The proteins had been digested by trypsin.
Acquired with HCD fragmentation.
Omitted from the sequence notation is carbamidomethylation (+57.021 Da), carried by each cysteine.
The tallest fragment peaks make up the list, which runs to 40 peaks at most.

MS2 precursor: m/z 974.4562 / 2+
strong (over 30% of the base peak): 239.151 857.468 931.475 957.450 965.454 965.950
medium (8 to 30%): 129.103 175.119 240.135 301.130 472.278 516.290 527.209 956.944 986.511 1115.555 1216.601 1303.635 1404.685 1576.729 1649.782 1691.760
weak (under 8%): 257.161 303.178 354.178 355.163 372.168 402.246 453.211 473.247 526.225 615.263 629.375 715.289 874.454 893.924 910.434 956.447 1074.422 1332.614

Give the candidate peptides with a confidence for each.
QKN[Deamidated]GDTSTEEPMLNVQR
Probability: 99%

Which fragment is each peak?
y1 175.119
y2 303.178
y3 402.246
y4 516.290
y5 629.375
y7 857.468
y8 986.511
y9 1115.555
y10 1216.601
y11 1303.635
y12 1404.685
y14 1576.729
y15 1691.760
y16(2+) 910.434
b2 257.161
b2-H2O 239.151
b2-NH3 240.135
b3-H2O 354.178
b3-NH3 355.163
b5-H2O 526.225
b5-NH3 527.209
b7-NH3 715.289
b10-NH3 1074.422
precursor-H2O(2+) 965.454
precursor-NH3(2+) 965.950

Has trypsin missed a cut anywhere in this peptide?
Uncut after K2; total 1.

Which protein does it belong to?
Small ribosomal subunit protein mS34 (MRPS34, P82930), residues 179 to 195.

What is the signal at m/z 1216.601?
Assignment for m/z 1216.601: y10, i.e. the last 10 residues (TEEPMLNVQR), charge 1+.

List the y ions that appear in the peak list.
y1, y2, y3, y4, y5, y7, y8, y9, y10, y11, y12, y14, y15 and y16.